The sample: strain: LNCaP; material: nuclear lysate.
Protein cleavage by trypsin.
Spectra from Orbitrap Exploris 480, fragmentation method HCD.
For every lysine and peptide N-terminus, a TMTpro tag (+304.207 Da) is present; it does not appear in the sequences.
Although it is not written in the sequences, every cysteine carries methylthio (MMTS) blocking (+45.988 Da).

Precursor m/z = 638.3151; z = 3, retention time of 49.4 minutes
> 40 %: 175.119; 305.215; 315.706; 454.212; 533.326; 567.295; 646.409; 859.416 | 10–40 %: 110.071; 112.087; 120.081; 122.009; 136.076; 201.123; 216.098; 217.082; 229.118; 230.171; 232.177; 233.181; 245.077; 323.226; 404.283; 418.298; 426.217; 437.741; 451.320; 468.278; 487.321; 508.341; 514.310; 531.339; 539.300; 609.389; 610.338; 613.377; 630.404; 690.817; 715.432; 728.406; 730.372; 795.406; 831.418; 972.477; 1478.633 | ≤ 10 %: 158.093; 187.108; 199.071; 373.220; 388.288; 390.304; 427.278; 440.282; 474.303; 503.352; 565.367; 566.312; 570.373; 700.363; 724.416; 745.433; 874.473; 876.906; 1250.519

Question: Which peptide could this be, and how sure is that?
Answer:
#1 LDLCEDEDVSIRR - 99%

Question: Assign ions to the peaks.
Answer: y1 175.119, b2 533.326, y5++ 315.706, whole tag 305.215, b3 646.409, y4-NH3 514.310, b1 418.298, y5-NH3 613.377, y7++ 437.741, y5 630.404, y6-NH3 728.406, y11++ 690.817, imm(R-NH3) 112.087, b4 795.406, y8-NH3 972.477, y4 531.339, y12-NH3 1478.633, a1 390.304, y6++ 373.220, y6 745.433, y10-NH3 1250.519, y7 874.473, y3-NH3 427.278, y1-NH3 158.093

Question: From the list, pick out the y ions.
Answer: y1, y4, y5, y6, y7 and y11.

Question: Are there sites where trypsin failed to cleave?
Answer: 1 missed: after R12.

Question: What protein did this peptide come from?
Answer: Apoptosis inhibitor 5 (API5, Q9BZZ5), residues 68 to 80.